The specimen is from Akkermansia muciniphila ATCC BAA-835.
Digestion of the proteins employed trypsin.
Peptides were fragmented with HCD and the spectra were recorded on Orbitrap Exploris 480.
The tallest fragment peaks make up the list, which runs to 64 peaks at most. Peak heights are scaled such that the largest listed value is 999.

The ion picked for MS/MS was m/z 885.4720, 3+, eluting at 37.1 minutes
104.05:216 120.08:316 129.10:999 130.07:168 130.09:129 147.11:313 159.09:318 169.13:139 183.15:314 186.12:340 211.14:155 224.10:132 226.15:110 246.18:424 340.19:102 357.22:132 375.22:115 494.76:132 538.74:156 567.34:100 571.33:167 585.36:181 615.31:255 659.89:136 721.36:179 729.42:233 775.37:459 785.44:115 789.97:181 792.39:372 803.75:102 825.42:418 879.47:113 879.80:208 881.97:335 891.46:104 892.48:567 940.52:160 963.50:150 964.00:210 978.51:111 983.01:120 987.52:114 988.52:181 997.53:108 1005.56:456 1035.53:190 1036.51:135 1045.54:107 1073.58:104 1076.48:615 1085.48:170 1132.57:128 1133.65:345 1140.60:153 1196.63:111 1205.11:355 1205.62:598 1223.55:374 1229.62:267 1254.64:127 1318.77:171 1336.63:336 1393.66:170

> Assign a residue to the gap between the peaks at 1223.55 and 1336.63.
A gap of 113.08 fits leucine or isoleucine (L/I), residue mass 113.08.

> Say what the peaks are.
147.11	y1+ +K
246.18	y2+ +V
375.22	y3+ +E
585.36	y5+ +PI
729.42	y7+ +GS
892.48	y8+ +Y
1005.56	y9+ +I
1133.65	y10+ +K
567.34	y10++
1318.77	y12+ +GK
659.89	y12++
789.97	y14++ +FI
940.52	y16++ +WD
775.37	b7+
1076.48	b9+ +WD
538.74	b9++
1223.55	b10+ +F
1336.63	b11+ +I
1393.66	b12+ +G
825.42	b14++ +KK
881.97	b15++ +I
963.50	b16++ +Y
1035.53	b18++ +GS
1140.60	b20++ +PI
1205.11	b21++ +E
1254.64	b22++ +V
129.10	y1-H2O+
130.09	y1-NH3+
357.22	y3-H2O+
1205.62	y20-NH3++
983.01	b17-H2O++
879.47	precursor-H2O+++
879.80	precursor-NH3+++
183.15	PI-CO internal
186.12	GK internal
211.14	PI internal
340.19	PIE internal
120.08	imm F
159.09	imm W
964.00	b16++ M+1

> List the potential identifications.
1. GGIREFDWDFIGKKIYGSPIEVK (0.99)

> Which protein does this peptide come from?
ROK family protein (Amuc_0590, B2UPF0), residues 106 to 128.

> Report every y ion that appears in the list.
y1, y2, y3, y5, y7, y8, y9, y10, y12, y14 and y16.